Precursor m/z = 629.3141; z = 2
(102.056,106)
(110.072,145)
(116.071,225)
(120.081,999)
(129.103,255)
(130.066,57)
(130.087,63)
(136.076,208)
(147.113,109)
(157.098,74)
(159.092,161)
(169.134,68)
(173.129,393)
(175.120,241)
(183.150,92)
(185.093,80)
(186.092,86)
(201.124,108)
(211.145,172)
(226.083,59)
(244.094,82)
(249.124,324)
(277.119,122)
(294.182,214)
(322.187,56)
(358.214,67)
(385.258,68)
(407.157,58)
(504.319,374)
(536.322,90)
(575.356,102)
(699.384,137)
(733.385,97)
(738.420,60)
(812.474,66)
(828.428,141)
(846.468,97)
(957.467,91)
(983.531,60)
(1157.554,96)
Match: FENEYAPLFK
Match confidence: high
Theoretical neutral mass: 1256.6077 Da; Mass error: +4.7 ppm; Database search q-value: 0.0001; Protein: Voltage-gated potassium channel beta-2 subunit (NCU02887, Q7SHL7); Residues: 253-262; Residues whose order the peaks leave open: F1-E2, N3-E4, P7-L8
Peak labels: 147.113 y1, 294.182 y2, 504.319 y4, 575.356 y5, 738.420 y6, 277.119 b2, 129.103 y1-H2O, 130.087 y1-NH3, 249.124 a2, 183.150 int PL-CO, 211.145 int PL, 226.083 int EN-H2O, 244.094 int EN, 358.214 int PLF, 407.157 int NEY, 102.056 imm. E, 120.081 imm. F, 136.076 imm. Y

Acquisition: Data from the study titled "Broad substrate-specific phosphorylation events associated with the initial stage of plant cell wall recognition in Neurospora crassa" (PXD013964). The sample was obtained from Neurospora crassa. Recorded for this sample: strain: FGSC 2489; genotype: wild type; medium: Vogel's salts, pre-grown on 2% sucrose; treatment: cellobiose; dose: 0.5%; time: 2 minute. Digestion was done with trypsin. Spectrometer: Q Exactive.